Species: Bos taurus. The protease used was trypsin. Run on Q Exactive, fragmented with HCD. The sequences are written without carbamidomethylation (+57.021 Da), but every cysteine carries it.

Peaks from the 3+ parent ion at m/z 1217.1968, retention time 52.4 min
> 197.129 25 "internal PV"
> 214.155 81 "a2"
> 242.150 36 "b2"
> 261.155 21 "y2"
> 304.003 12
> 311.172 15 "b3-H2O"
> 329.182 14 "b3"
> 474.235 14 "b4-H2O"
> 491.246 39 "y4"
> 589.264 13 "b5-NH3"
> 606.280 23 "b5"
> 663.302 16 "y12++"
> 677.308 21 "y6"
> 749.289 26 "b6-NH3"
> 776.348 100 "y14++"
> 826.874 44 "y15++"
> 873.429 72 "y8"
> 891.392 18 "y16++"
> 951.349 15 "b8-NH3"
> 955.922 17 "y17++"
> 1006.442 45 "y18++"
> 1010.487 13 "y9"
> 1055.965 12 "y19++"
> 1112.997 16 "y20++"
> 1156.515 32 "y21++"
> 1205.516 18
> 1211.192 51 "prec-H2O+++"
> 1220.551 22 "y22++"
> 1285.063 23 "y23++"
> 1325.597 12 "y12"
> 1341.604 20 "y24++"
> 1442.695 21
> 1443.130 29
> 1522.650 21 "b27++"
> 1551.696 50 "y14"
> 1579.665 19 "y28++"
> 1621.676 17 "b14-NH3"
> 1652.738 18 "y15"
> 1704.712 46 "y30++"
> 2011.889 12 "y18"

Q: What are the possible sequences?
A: QISYNCSDLEQSNVTEETPEGEEHPVADTENK - 99%

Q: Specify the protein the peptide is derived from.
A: SERPINE1 mRNA binding protein 1 (SERBP1, A0AAF6DM04), residues 241 to 272.

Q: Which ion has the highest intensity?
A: m/z 776.348, ion y14++, the last 14 residues (PEGEEHPVADTENK), charge 2+.

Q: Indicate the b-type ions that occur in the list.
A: b2, b3, b5 and b27.